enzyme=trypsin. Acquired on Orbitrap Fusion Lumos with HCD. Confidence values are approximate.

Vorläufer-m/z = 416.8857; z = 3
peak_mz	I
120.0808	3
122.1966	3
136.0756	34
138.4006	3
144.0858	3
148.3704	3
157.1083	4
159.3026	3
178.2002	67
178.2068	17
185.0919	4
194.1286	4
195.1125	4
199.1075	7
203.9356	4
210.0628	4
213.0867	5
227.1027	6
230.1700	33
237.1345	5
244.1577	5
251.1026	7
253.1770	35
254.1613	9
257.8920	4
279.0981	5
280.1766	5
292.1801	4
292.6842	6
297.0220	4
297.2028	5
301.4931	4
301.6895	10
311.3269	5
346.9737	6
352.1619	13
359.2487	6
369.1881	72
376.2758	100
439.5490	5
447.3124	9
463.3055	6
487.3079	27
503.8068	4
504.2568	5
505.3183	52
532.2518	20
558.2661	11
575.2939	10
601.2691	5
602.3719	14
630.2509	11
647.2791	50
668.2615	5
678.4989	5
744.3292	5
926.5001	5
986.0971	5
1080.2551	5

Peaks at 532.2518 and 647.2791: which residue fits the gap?
Gap 115.0273: aspartate (D), residue mass 115.0269.

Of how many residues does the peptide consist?
A total of 8 residues.

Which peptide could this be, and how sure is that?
{"RPDYDPEK[TMT6plex]": 0.99}

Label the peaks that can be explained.
- y1, 376.2758
- b3, 369.1881
- y2, 505.3183
- b5, 647.2791
- imm Y, 136.0756
- tag ion, 230.1700
- y2-H2O, 487.3079
- b4, 532.2518
- y3, 602.3719
- b3-NH3, 352.1619
- b5-NH3, 630.2509
- y3²⁺, 301.6895
- b2, 254.1613
- int DY-CO, 251.1026
- int PE-CO, 199.1075
- y3-H2O²⁺, 292.6842
- int PE, 227.1027
- y1-NH3, 359.2487
- b6, 744.3292
- a4, 504.2568
- int PD, 213.0867
- b2-NH3, 237.1345
- int DY, 279.0981
- y2-H2O²⁺, 244.1577
- int PD-CO, 185.0919